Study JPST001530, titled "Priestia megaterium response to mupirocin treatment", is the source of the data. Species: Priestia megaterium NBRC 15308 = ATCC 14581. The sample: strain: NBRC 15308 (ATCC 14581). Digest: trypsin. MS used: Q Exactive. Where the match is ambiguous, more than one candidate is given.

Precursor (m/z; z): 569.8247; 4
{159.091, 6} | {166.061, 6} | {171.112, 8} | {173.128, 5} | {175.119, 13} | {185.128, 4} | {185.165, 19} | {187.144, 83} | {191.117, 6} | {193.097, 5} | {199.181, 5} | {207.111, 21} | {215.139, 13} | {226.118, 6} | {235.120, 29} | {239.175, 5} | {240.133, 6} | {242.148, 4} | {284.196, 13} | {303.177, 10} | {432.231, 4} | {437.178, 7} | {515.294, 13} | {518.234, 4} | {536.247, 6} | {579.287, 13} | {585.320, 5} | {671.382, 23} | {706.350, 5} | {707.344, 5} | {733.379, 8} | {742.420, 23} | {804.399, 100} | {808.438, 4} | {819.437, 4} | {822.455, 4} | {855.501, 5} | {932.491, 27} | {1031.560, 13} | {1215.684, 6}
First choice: TLLVPHSDVVALVKPQFEAGR
Estimated probability: 99%
Elemental formula: C104H170N28O29 | Calculated mass: 2275.2689 Da | Precursor error: +0.4 ppm | Explained intensity: 67% | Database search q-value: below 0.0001 | Protein match: TlyA rRNA methyltransferase/hemolysin family protein (BG04_1371, A0A0B6AK52) | Protein positions: 169-189 | Protein's organism: Priestia megaterium | Neutral mass: 2275.270 Da
Annotation: 171.112 = int(VA), 175.119 = y1, 185.128 = int(AL), 187.144 = a2, 215.139 = b2, 226.118 = int(PQ), 235.120 = int(PH), 284.196 = int(VAL), 303.177 = y3, 432.231 = b8++, 437.178 = int(PHSD), 536.247 = int(PHSDV), 579.287 = y5, 707.344 = y6, 804.399 = y7, 808.438 = y15++, 932.491 = y8, 1031.560 = y9, 1215.684 = y11